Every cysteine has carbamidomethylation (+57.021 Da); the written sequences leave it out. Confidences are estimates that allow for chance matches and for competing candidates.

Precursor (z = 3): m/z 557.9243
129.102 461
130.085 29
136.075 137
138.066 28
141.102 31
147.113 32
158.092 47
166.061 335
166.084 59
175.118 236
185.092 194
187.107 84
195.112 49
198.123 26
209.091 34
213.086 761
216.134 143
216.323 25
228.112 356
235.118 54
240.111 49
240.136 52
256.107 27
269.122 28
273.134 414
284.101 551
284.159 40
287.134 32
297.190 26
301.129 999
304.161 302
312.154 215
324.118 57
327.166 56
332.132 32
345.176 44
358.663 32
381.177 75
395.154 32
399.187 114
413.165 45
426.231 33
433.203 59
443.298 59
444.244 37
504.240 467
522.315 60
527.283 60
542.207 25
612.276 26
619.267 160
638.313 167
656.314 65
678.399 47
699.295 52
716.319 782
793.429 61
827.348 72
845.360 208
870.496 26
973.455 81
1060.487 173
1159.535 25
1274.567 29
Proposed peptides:
1. YHPDVSKEPDAEER, confident
Mods: none
Chemical formula: C71H106N20O27
Backbone bonds with an ion: 10 of 13
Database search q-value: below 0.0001
From protein: Curved DNA-binding protein (cbpA, B4ET68)
Location: 32-45
Organism: Proteus mirabilis
Precursor neutral mass: 1670.751 Da
Residues the ladder does not order: Y1-H2, P3-V5
Annotation: 136.075 is imm(Y) | 158.092 is y(1)-NH3+ | 175.118 is y(1)+ | 185.092 is internal PD-CO | 187.107 is internal VS | 198.123 is internal SK-H2O | 213.086 is internal PD | 216.134 is internal SK | 235.118 is internal HP | 273.134 is a(2)+ | 287.134 is y(2)-NH3+ | 301.129 is b(2)+ | 304.161 is y(2)+ | 312.154 is internal PDV | 327.166 is internal SKE-H2O | 345.176 is internal SKE | 358.663 is y(6)++ | 399.187 is internal PDVS | 413.165 is internal EPDA | 433.203 is y(3)+ | 444.244 is internal VSKE | 504.240 is y(4)+ | 527.283 is internal PDVSK | 542.207 is internal PDAEE | 612.276 is b(5)+ | 619.267 is y(5)+ | 699.295 is y(6)-NH3+ | 716.319 is y(6)+ | 827.348 is y(7)-H2O+ | 845.360 is y(7)+ | 973.455 is y(8)+ | 1060.487 is y(9)+

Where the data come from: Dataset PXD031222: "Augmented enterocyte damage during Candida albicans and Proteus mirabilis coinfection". Organisms in this study: Candida albicans and Proteus mirabilis HI4320. The sample: strain: HI4320; medium: KBM cell culture medium; treatment: none (unconditioned medium); time: 5 h. Protease used: trypsin. Instrument of acquisition: Q Exactive HF.